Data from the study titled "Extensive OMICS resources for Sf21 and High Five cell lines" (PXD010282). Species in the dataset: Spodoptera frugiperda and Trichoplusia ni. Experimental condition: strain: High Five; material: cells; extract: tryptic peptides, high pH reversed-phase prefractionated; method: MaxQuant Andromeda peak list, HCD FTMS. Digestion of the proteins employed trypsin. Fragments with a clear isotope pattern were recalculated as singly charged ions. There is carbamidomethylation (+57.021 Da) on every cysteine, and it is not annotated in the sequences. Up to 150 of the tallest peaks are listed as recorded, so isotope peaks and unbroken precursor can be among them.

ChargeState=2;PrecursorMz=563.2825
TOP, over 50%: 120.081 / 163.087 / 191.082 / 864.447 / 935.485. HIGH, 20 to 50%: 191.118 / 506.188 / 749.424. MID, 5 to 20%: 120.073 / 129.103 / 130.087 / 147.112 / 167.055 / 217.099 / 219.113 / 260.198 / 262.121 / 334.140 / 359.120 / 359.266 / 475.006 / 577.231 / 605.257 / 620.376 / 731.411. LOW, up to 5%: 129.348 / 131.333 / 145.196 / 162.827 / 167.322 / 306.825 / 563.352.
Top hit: [Carbamyl]-FADENFVLK [90%]
Chemical formula: C52H76N12O16
Precursor mass error: +0.2 ppm
Matched intensity: 80%
Backbone bonds with an ion: 7 of 8
Measured neutral mass: 1124.550 Da
Stretches of unproven order: N5-F6
Annotation: y8 (935.49) | y7 (864.45) | imm(F) (120.08) | a1 (163.09) | b1 (191.08) | b4 (506.19) | y6 (749.42) | y2 (260.20) | y1 (147.11) | internal DEN (359.12) | y5 (620.38) | y3 (359.27) | y6-H2O (731.41) | b2 (262.12) | y1-NH3 (130.09) | y1-H2O (129.10)